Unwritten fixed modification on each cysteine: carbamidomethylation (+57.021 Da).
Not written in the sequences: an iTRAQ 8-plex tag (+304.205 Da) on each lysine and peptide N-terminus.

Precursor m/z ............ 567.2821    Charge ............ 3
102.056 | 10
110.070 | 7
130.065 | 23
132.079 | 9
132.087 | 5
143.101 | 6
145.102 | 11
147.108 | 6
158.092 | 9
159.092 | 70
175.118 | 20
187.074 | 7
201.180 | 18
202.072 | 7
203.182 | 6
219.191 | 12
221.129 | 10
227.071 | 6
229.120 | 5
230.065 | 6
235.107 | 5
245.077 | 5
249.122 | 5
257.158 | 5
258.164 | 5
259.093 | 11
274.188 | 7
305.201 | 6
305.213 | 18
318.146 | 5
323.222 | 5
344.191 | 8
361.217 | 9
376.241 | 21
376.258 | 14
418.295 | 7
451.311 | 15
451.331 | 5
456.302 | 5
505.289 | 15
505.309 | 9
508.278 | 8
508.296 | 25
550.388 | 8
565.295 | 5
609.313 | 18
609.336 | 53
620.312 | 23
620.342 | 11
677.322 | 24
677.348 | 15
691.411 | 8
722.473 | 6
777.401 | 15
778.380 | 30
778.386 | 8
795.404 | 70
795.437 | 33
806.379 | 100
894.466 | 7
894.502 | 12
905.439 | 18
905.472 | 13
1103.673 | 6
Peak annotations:
175.118 → y(1) +R
274.188 → y(2) +V
361.217 → y(3) +S
508.296 → y(4) +F
609.336 → y(5) +T
795.404 → y(6) +W
894.466 → y(7) +V
376.258 → b(1) +A
505.289 → b(2) +E
620.312 → b(3) +D
677.348 → b(4) +G
806.379 → b(5) +E
905.439 → b(6) +V
158.092 → y(1)-NH3
257.158 → y(2)-NH3
344.191 → y(3)-NH3
777.401 → y(6)-H2O
778.386 → y(6)-NH3
187.074 → internal GE
221.129 → internal TF-CO
229.120 → internal EV
235.107 → internal FS
245.077 → internal ED
249.122 → internal TF
102.056 → immonium E
159.092 → immonium W
305.213 → whole tag
Best candidate: AEDGEVWTFSVR, probability 99%
Calculated monoisotopic mass: 1698.8520 Da; Mass error: -16.2 ppm; Intensity explained: 58%; Backbone bonds with an ion: 11 of 11; Order taken from the database: none

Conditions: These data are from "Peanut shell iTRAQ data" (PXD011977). Sample source (organism): Arachis hypogaea. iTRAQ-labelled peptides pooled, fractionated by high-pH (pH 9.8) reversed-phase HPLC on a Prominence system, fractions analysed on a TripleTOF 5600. The sample: run type: fraction series; material: shell; extract: high-pH reversed-phase peptide fraction; itraq channels: mixed treatment conditions. The proteins had been digested by trypsin. Note that the instrument was TripleTOF 5600.